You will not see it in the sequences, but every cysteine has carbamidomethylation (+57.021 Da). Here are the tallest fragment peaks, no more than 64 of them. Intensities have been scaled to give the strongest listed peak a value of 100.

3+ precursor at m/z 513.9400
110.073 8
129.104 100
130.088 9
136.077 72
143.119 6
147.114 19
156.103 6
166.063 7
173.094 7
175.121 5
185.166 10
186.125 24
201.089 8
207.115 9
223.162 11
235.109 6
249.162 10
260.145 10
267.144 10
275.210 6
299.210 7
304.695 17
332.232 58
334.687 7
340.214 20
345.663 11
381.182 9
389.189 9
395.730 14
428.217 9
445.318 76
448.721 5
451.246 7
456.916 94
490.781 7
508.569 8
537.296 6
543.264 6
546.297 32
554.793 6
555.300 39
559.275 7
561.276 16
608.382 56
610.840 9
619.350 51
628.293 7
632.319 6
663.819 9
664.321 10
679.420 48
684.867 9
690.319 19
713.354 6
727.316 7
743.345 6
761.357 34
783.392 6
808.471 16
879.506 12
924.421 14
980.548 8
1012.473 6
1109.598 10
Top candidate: [+43.0058]-KMKETAEAYLGKK
Match probability: 0.90
Also possible: none
PTMs: carbamylation on the N-terminus; Elemental formula: C67H114N18O21S; Calculated monoisotopic mass: 1538.8127 Da; Error: -9.4 ppm; Protein: Endoplasmic reticulum chaperone BiP (HSPA5, P11021); Species: Homo sapiens; Precursor neutral mass: 1538.798 Da
Fragment annotation:
110.073 8 none
129.104 100 y1-H2O
130.088 9 y1-NH3
136.077 72 immonium Y
143.119 6 none
147.114 19 y1
156.103 6 none
166.063 7 none
173.094 7 internal-TA
175.121 5 none
185.166 10 none
186.125 24 internal-GK
201.089 8 internal-AE
207.115 9 internal-AY-CO
223.162 11 y4++
235.109 6 internal-AY
249.162 10 none
260.145 10 internal-MK
267.144 10 none
275.210 6 y2
299.210 7 internal-LGK
304.695 17 y5++
332.232 58 y3
334.687 7 none
340.214 20 y6++
345.663 11 none
381.182 9 none
389.189 9 internal-MKE
395.730 14 y7-H2O++
428.217 9 none
445.318 76 y4
448.721 5 none
451.246 7 none
456.916 94 y12+++
490.781 7 y9++
508.569 8 none
537.296 6 none
543.264 6 b4-NH3
546.297 32 y10-H2O++
554.793 6 none
555.300 39 y10++
559.275 7 none
561.276 16 none
608.382 56 y5
610.840 9 y11-NH3++
619.350 51 y11++
628.293 7 none
632.319 6 none
663.819 9 none
664.321 10 none
679.420 48 y6
684.867 9 y12++
690.319 19 none
713.354 6 none
727.316 7 none
743.345 6 none
761.357 34 none
783.392 6 none
808.471 16 y7
879.506 12 y8
924.421 14 none
980.548 8 y9
1012.473 6 none
1109.598 10 y10

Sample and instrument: Origin (species): Homo sapiens. Which fragmentation method? HCD.